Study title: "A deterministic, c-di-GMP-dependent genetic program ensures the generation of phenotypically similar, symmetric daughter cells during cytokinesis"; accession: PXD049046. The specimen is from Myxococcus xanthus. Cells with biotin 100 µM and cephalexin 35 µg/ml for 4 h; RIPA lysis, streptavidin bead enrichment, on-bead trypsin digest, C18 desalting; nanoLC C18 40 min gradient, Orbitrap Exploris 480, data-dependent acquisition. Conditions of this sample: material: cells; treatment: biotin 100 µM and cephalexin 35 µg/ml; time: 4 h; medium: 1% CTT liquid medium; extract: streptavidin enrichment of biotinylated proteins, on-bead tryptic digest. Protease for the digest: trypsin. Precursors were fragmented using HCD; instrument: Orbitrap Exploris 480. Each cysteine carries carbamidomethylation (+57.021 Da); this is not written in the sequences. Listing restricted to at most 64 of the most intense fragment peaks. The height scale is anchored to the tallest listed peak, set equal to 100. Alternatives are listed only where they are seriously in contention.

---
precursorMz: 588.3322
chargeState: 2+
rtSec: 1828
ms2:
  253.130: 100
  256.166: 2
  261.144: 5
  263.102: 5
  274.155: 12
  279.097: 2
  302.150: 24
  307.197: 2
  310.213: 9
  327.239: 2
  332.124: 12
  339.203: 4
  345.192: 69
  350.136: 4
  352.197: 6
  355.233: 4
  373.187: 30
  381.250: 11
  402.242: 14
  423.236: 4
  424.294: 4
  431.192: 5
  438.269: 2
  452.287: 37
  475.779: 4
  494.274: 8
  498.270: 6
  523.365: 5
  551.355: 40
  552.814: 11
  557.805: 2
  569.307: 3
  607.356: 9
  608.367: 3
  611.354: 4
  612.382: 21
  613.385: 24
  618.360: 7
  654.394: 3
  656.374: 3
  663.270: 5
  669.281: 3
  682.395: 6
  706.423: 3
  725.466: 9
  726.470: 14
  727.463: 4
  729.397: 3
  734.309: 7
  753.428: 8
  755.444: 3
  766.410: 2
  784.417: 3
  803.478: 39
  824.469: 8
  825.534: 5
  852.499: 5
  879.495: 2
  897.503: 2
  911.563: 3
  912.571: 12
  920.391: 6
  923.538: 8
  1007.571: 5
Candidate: APGFPVLAAVPH 0.99
Mass error: -0.0 ppm | Bonds covered: 10 of 11 | Source protein: NADH-quinone oxidoreductase subunit D (nuoD, Q1D8S7) | Measured neutral mass: 1174.650 Da | Peptide ends: one end was not made by the enzyme | Order taken from the database: P11-H12
Marked peaks:
* 253.130 = y_2
* 345.192 = a_4
* 551.355 = internal-PVLAAV
* 803.478 = y_8
* 452.287 = internal-PVLAA
* 373.187 = b_4
* 302.150 = internal-PGF
* 402.242 = y_8^2
* 552.814 = y_11^2
* 381.250 = internal-PVLA
* 310.213 = internal-PVL
* 607.356 = y_6
* 923.538 = b_10
* 494.274 = y_5
* 824.469 = b_9
* 753.428 = b_8
* 352.197 = y_3
* 498.270 = internal-PGFPV
* 682.395 = b_7
* 1007.571 = y_10
* 611.354 = internal-PGFPVL
* 423.236 = y_4
* 355.233 = internal-VLAA
* 475.779 = y_9^2
* 339.203 = internal-AAVP
* 569.307 = b_6
* 654.394 = a_7
* 706.423 = y_7
* 256.166 = internal-LAA